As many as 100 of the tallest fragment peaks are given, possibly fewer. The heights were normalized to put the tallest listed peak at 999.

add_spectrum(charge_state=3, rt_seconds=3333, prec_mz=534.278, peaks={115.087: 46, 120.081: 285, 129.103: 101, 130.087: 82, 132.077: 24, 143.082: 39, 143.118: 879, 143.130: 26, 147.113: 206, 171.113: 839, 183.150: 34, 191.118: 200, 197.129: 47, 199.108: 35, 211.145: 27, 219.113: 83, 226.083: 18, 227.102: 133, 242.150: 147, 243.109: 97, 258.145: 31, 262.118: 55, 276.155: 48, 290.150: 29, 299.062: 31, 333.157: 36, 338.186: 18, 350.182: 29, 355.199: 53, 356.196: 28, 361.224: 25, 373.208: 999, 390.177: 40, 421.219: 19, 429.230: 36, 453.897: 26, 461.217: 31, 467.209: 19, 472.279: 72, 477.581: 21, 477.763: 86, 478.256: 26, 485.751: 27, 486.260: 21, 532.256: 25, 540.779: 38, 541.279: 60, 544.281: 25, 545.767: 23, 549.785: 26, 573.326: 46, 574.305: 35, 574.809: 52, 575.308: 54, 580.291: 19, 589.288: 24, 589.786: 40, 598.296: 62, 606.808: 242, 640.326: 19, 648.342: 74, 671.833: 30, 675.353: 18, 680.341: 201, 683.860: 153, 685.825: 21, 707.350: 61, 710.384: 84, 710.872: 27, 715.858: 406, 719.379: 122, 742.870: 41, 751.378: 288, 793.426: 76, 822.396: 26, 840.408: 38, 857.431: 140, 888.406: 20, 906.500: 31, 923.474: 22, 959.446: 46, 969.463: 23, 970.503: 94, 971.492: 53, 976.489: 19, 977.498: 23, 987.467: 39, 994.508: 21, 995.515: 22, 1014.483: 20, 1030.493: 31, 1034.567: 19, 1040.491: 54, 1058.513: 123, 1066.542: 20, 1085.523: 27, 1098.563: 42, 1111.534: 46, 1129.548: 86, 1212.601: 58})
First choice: VAAFNQIM(+15.99)HTVPEK
Reliability: near certain
Chemical formula: C71H113N19O21S | Intensity explained: 82% | Cleavages seen: 12 of 13 | Protein match: Uncharacterized protein (WBGene00103107, A0A454XRW9) | Organism: Pristionchus pacificus | Precursor neutral mass: 1599.812 Da | Order not fixed by the main ion series: I7-M8
Ions assigned: 115.09 (int. AA-28) | 120.08 (imm. F) | 129.10 (y1-18) | 130.09 (y1-17) | 143.08 (int. AA) | 143.12 (a2) | 147.11 (y1) | 171.11 (b2) | 191.12 (int. AF-28) | 197.13 (int. VP) | 199.11 (int. PE-28) | 219.11 (int. AF) | 227.10 (int. PE) | 242.15 (b3) | 243.11 (int. NQ) | 258.15 (y2-18) | 262.12 (int. FN) | 276.16 (y2) | 290.15 (int. AAF) | 333.16 (int. AFN) | 355.20 (y3-18) | 356.20 (int. NQI) | 373.21 (y3) | 390.18 (int. FNQ) | 453.90 (y11(3+)) | 461.22 (int. AFNQ) | 472.28 (y4) | 485.75 (y8(2+)) | 540.78 (y9-18(2+)) | 549.79 (y9(2+)) | 573.33 (y5) | 574.81 (y10-64(2+)) | 575.31 (y10-64(2+) M+1) | 598.30 (y10-17(2+)) | 606.81 (y10(2+)) | 648.34 (y11-64(2+)) | 671.83 (y11-17(2+)) | 680.34 (y11(2+)) | 683.86 (y12-64(2+)) | 707.35 (y12-17(2+)) | 710.38 (y6) | 715.86 (y12(2+)) | 719.38 (y13-64(2+)) | 742.87 (y13-17(2+)) | 751.38 (y13(2+)) | 793.43 (y7-64) | 906.50 (y8-64) | 970.50 (y8) | 1034.57 (y9-64) | 1098.56 (y9) | 1111.53 (b10-18) | 1129.55 (b10) | 1212.60 (y10)

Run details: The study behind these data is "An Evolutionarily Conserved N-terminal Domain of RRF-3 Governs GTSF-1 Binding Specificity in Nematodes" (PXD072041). Species in the dataset: Caenorhabditis briggsae and Pristionchus pacificus. The study tests whether the nematode GTSF-1 binds the RNA-dependent RNA polymerase RRF-3, rather than PIWI, across nematode species, and maps the binding domain. Immunoprecipitation with mass spectrometry of GTSF-1 from gravid adult lysates of C. briggsae and P. pacificus was compared with rabbit IgG control pull-downs or gtsf-1 deletion animals, with 4 biological replicates. Gravid adult lysate immunoprecipitation; short SDS-PAGE run, in-gel trypsin digestion, StageTip desalting; nano-LC C18 94 min gradient on Q Exactive Plus, top 10 data-dependent acquisition, label-free quantification with MaxQuant. Sample details: material: whole animals (gravid adults); genotype: wild type; treatment: IgG control (rabbit IgG); time: adult; extract: immunoprecipitation. Proteolytic enzyme: trypsin. Spectra were recorded on Q Exactive Plus using HCD fragmentation.